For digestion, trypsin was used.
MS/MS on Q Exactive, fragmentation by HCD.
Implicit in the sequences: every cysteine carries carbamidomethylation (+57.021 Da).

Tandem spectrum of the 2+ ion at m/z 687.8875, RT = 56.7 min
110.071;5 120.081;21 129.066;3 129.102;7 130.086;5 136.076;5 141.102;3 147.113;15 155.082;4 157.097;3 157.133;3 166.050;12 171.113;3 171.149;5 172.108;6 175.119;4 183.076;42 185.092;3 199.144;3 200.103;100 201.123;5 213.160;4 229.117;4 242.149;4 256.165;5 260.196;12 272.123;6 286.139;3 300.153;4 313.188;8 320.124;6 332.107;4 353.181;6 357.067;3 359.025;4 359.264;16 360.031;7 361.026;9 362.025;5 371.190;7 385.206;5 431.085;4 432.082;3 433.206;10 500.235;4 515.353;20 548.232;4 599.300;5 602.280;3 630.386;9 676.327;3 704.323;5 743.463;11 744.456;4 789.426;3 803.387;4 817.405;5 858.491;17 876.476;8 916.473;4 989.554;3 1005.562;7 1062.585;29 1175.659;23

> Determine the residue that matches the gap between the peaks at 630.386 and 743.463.
Measured gap 113.077 versus residue mass 113.084: a match to leucine or isoleucine (L/I).

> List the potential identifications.
AQLGFDIDGVVIK (confidence 99%)

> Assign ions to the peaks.
ion	m/z
b2	200.103
b2-NH3	183.076
y10	1062.585
y11	1175.659
immonium F	120.081
y5	515.353
y8	858.491
y3	359.264
y1	147.113
y2	260.196
y7	743.463
internal LGFD	433.206
y6	630.386
b3	313.188
y1-H2O	129.102
y9	1005.562
internal DGVV	371.190
a2	172.108
internal GFD	320.124
b4-NH3	353.181
internal DGV	272.123
internal GVV	256.165
internal VV-CO	171.149
y1-NH3	130.086
internal IDGV	385.206
internal DI-CO	201.123
internal DI	229.117
internal QL	242.149
internal VI	213.160
internal GV	157.097
internal IDG	286.139
internal LG	171.113
internal VV	199.144

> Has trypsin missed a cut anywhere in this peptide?
None.

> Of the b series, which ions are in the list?
b2 and b3.

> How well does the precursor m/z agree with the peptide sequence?
Taking 687.8850 as the calculated m/z, the error equals +3.6 ppm.